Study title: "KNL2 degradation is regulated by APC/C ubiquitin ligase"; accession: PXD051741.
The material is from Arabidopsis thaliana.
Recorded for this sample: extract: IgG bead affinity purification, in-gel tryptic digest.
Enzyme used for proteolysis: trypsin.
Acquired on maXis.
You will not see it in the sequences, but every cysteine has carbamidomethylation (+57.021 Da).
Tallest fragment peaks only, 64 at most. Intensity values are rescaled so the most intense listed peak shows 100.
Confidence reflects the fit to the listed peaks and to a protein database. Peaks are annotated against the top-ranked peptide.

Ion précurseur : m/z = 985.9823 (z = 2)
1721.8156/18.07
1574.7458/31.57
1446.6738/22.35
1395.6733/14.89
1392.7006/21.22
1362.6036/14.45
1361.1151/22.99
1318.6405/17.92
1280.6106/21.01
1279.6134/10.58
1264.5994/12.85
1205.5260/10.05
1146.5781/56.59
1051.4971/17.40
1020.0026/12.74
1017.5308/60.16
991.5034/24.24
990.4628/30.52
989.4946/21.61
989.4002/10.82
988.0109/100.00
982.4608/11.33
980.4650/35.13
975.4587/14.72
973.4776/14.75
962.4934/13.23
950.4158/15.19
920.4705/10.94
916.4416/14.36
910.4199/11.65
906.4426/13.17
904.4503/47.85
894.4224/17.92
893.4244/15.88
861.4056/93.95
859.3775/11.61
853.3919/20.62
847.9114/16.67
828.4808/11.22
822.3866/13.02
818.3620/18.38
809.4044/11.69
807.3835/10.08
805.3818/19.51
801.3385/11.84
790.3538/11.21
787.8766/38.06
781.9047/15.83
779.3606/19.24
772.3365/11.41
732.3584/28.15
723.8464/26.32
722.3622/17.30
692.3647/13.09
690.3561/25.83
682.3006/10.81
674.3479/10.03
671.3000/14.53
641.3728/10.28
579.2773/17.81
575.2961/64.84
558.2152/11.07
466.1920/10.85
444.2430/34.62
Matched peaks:
575.2961: y5
722.3622: y6
893.4244: y8
980.4650: y9
1051.4971: y10
1279.6134: y12
1392.7006: y13
466.1920: b4
579.2773: b5
692.3647: b6
807.3835: b7
920.4705: b8
991.5034: b9
1146.5781: y11-H2O
674.3479: b6-H2O
790.3538: b7-NH3
1721.8156: b16-H2O
894.4224: y8 M+1
Ranked matches:
#1 SYTNLLDLASGNFPVM[Oxidation]GR 99%
Mods: oxidation on M16
Monoisotopic mass: 1969.9568 Da
Matched intensity: 27%
Backbone bonds with an ion: 9 of 17
Organism: Arabidopsis thaliana
Neutral mass: 1969.950 Da